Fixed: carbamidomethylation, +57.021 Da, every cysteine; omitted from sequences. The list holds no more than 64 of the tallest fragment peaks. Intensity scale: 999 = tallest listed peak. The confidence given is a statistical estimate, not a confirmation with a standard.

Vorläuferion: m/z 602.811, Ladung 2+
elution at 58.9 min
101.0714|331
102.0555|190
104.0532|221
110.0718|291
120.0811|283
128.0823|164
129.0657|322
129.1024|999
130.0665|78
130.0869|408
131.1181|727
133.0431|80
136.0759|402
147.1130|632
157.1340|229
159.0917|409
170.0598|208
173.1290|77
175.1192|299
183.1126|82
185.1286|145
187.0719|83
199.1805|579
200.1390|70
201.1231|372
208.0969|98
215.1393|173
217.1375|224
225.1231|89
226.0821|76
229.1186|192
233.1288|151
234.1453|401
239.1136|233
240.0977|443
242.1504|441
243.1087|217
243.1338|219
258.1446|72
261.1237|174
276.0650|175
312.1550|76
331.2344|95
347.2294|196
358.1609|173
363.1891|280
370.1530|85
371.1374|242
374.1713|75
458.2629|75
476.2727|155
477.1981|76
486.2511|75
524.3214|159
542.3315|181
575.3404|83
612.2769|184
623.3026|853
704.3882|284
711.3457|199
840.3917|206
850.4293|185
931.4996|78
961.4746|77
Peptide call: QQMIEVEISK
Conf.: high
Modified residues: none; Formula: C51H89N13O18S; Measured neutral mass: 1203.607 Da; Residues whose order the peaks leave open: Q1-I4
Peak identities: 101.07 -> a1, 102.06 -> immonium E, 104.05 -> immonium M, 129.10 -> y1-H2O, 130.09 -> y1-NH3, 147.11 -> y1, 234.15 -> y2, 239.11 -> b2-H2O, 240.10 -> b2-NH3, 347.23 -> y3, 358.16 -> int. EVE, 370.15 -> b3-H2O, 371.14 -> b3-NH3, 458.26 -> y4-H2O, 476.27 -> y4, 575.34 -> y5, 612.28 -> b5-H2O, 704.39 -> y6, 711.35 -> b6-H2O, 840.39 -> b7-H2O

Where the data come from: The specimen is from Homo sapiens. Sample conditions: strain: primary human umbilical vein endothelial cells (HUVEC); material: cells; extract: nuclear protein fraction; treatment: untreated control; method: Q Exactive, data-dependent label-free. The proteins were cleaved with trypsin. Fragment ions were generated by HCD.